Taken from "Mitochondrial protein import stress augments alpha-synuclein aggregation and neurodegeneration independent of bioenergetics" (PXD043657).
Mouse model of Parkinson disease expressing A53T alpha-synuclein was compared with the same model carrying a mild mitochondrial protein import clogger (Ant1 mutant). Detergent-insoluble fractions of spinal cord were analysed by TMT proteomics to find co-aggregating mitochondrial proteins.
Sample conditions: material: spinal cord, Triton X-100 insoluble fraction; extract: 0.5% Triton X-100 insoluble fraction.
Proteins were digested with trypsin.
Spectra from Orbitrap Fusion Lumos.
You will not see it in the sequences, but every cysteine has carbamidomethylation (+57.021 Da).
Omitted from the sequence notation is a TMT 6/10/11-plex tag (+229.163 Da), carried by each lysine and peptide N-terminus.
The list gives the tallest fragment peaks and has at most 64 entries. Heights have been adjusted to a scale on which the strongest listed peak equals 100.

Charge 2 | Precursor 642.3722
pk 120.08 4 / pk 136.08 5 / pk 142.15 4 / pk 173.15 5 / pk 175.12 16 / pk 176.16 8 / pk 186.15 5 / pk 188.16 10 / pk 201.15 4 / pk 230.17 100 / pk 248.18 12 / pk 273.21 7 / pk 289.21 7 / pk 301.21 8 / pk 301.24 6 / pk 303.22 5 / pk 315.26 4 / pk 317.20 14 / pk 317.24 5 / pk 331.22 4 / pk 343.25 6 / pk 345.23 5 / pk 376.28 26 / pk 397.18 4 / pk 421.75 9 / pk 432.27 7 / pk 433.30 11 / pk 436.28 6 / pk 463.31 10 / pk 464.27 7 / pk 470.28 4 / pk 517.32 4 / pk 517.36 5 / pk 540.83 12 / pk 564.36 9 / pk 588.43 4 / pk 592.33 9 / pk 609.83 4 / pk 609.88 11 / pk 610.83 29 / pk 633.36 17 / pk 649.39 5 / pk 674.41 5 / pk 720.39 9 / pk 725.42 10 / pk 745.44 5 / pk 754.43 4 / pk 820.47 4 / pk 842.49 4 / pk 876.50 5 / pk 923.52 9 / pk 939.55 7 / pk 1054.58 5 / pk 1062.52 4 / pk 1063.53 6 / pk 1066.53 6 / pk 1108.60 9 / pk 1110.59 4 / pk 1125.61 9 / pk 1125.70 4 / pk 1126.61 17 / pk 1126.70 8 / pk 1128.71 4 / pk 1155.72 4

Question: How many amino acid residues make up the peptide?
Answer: The peptide has 7 residues.

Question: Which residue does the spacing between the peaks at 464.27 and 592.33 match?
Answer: Between the peaks lies a gap of 128.06, matching glutamine (Q), for which the residue mass is 128.06.

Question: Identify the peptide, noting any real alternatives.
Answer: {"SFQQTSK": 0.99}

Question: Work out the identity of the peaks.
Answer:
* 376.28 = y1
* 463.31 = y2
* 564.36 = y3
* 820.47 = y5
* 317.20 = b1
* 464.27 = b2
* 592.33 = b3
* 720.39 = b4
* 674.41 = y4-H2O
* 289.21 = a1
* 436.28 = a2
* 633.36 = p-H2O^2
* 120.08 = immonium F
* 230.17 = whole tag

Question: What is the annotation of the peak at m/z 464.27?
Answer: m/z 464.27 is labelled b2, which refers to the first 2 residues (SF), charge 1+.

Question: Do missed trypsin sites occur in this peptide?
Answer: There are none.